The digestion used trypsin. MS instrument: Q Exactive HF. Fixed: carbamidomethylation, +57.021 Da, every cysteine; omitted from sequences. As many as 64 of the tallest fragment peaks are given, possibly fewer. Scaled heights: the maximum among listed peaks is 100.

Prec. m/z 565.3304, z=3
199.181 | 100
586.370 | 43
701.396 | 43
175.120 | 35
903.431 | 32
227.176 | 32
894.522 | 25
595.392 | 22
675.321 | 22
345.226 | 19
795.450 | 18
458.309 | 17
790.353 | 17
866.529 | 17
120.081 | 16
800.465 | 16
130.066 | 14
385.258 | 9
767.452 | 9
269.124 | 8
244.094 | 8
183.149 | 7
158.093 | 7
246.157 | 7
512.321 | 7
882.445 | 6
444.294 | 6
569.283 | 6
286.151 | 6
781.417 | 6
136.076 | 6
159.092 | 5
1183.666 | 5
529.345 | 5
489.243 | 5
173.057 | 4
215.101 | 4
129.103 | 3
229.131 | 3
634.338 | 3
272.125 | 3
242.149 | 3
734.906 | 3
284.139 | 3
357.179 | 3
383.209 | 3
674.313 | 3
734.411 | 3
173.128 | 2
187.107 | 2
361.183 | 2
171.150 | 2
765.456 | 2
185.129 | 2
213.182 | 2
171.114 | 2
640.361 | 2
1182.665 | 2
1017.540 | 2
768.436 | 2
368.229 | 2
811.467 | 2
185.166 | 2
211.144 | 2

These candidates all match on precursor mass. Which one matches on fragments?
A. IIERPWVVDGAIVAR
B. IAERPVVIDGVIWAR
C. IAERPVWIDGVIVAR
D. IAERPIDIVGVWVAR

It's A: IIERPWVVDGAIVAR.

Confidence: 99%
Fragment matches:
y1-NH3 158.093
imm(W) 159.092
int VA 171.114
int DG 173.057
y1 175.120
int AI 185.129
int VD-CO 187.107
a2 199.181
int VD 215.101
b2 227.176
y2-NH3 229.131
int GAI 242.149
int DGA 244.094
y2 246.157
int VDG 272.125
int PW 284.139
int ER 286.151
y3 345.226
int DGAI 357.179
int PWV 383.209
y4 458.309
b4 512.321
y5 529.345
int ERPW 569.283
y6 586.370
y7 701.396
y13++ 734.411
y13++ M+1 734.906
b6 795.450
y8 800.465
a7 866.529
b7 894.522
y11 1182.665
Probably co-isolated: LIIDWQGER, 2+, precursor 565.30. Ions: y3 361.183, y4 489.243, y5 675.321, y6 790.353, y7 903.431